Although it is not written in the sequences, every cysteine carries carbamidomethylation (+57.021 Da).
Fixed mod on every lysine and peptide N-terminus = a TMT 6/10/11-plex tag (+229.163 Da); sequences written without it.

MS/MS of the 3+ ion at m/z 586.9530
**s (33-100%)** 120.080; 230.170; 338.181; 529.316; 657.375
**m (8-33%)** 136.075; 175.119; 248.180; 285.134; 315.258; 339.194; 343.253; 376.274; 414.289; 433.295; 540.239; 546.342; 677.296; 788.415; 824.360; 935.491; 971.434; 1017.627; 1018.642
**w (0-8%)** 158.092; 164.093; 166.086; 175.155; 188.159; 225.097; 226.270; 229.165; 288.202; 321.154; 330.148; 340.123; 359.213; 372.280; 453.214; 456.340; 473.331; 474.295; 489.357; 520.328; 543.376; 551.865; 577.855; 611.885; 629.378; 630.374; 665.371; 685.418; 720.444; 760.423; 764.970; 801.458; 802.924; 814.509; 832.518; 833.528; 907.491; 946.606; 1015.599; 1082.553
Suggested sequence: IADQMFFHSDYR (secure, 99%)
Modifications: only the fixed ones | Molecular formula: C77[13C]4H116N19[15N]O22S | Theoretical neutral mass: 1757.8398 Da | Error: -1.5 ppm | Share of listed intensity explained: 70% | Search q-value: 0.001 | Organism: Homo sapiens | Residues whose order the peaks leave open: S9-D10
Peak labels:
  175.12 y1 +R
  338.18 y2 +Y
  540.24 y4 +SD
  677.30 y5 +H
  824.36 y6 +F
  971.43 y7 +F
  343.25 b1 +I
  414.29 b2 +A
  529.32 b3 +D
  657.38 b4 +Q
  788.42 b5 +M
  935.49 b6 +F
  1082.55 b7 +F
  158.09 y1-NH3
  321.15 y2-NH3
  330.15 y5-H2O^2
  315.26 a1
  629.38 a4
  760.42 a5
  907.49 a6
  225.10 HS internal
  285.13 FH internal
  340.12 HSD internal
  120.08 imm(F)
  136.08 imm(Y)
  230.17 cleaved tag

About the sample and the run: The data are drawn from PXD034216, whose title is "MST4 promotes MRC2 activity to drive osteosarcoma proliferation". Organism: Homo sapiens. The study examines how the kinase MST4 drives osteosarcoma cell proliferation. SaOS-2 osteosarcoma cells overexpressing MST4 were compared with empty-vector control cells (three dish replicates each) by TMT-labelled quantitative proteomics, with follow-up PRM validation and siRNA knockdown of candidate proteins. Conditions of this sample: strain: SaOS-2; material: osteosarcoma cells; tmt mix: MST4 overexpression and empty vector control, three replicates each. The protein sample was treated with trypsin for digestion. Instrument and fragmentation method: Orbitrap Fusion, HCD.